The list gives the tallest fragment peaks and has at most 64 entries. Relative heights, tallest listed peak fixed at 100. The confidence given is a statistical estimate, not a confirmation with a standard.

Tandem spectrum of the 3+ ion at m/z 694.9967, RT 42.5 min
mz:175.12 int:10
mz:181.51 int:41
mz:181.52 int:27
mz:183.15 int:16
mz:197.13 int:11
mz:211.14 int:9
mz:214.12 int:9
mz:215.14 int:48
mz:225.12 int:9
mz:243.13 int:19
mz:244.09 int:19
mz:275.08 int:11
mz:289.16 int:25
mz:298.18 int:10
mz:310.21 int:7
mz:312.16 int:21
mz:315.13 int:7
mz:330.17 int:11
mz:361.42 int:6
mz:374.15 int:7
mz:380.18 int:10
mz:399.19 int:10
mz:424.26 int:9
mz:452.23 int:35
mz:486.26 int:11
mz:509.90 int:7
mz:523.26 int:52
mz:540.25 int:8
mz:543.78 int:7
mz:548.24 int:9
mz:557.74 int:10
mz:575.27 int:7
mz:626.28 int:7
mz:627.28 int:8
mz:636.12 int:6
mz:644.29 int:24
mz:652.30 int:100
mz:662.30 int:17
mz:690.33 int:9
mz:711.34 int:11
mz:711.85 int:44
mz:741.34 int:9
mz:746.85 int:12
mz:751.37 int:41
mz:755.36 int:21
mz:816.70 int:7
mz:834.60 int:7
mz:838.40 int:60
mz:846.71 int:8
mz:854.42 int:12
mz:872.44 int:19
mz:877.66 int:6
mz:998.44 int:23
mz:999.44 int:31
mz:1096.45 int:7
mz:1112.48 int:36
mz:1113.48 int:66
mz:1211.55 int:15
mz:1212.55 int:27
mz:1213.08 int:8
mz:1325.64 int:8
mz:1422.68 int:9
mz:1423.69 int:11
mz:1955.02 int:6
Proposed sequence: ELSSSASPIVNC[Carbamidomethyl]SVEAYNR
Posterior probability: 99%
Not ruled out: -
Mods: carbamidomethylation on C12
Elemental formula: C86H139N25O33S
Monoisotopic mass: 2081.9688 Da
Explained intensity: 59%
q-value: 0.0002
Protein match: AAA+ ATPase domain-containing protein (CHLRE_14g627576v5, A0A2K3CYE9)
Observed mass: 2081.968 Da
Stretches of unproven order: E1-L2, S4-A6, P8-I9
Matched peaks: 175.12 [y1], 289.16 [y2], 452.23 [y3], 523.26 [y4], 652.30 [y5], 751.37 [y6], 838.40 [y7], 998.44 [y8], 1112.48 [y9], 1211.55 [y10], 711.34 [y12++], 243.13 [b2], 330.17 [b3], 575.27 [b6], 662.30 [b7], 872.44 [b9], 225.12 [b2-H2O], 312.16 [b3-H2O], 399.19 [b4-H2O], 644.29 [b7-H2O], 741.34 [b8-H2O], 854.42 [b9-H2O], 215.14 [a2], 183.15 [internal PI-CO], 211.14 [internal PI], 214.12 [internal VN], 275.08 [internal NC[Carbamidomethyl]], 298.18 [internal SPI], 310.21 [internal PIV], 374.15 [internal VNC[Carbamidomethyl]], 424.26 [internal PIVN]

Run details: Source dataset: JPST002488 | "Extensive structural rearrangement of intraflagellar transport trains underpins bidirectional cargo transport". Sample from Chlamydomonas reinhardtii. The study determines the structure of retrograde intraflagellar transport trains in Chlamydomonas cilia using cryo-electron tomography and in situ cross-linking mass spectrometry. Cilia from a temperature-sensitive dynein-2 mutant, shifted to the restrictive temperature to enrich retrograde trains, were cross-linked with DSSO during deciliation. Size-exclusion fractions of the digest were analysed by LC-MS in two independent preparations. The sample: strain: CC-4422 (dhc1b-3, mt+); genotype: dhc1b-3 temperature-sensitive dynein-2 heavy chain mutant; material: cilia; treatment: 34 °C for 10 hours, in situ DSSO cross-linking; medium: Tris-acetate-phosphate (TAP); extract: DSSO cross-linked peptides, size exclusion chromatography fraction; fraction: SEC C4. Digestion protease: trypsin. Tandem mass spectra were obtained on Orbitrap Eclipse.